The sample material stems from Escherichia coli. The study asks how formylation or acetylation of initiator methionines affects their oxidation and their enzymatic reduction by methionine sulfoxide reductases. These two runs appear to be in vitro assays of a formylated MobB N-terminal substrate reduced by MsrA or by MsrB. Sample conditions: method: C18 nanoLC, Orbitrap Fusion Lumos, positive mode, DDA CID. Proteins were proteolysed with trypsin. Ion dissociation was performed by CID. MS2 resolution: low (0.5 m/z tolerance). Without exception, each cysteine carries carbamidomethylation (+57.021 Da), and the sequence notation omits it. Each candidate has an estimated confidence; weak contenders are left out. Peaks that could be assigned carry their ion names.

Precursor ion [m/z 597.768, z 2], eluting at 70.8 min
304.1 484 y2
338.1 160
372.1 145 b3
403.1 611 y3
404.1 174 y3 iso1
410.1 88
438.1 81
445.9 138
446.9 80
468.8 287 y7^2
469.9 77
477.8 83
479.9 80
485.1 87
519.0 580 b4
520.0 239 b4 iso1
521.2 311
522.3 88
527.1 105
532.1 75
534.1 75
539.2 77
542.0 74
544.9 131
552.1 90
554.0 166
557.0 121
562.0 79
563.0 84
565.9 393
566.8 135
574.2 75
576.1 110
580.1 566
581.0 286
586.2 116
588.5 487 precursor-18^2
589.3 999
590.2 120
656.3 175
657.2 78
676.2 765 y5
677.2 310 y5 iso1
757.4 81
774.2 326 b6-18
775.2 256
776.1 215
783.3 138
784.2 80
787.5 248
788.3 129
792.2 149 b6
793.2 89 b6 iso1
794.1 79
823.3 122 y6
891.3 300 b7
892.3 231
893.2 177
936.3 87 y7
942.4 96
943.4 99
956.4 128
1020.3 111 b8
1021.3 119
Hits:
1) [-17.0265]-QM[+15.9949]LM[+15.9949]SWVER, probability 99%
PTMs: cyclisation to pyroglutamate on the N-terminus, oxidation on M2 and oxidation on M4
Theoretical neutral mass: 1193.5209 Da
Protein match: Methylglyoxal synthase (mgsA, P0A732)
Protein positions: 24-32
Taxon: Escherichia coli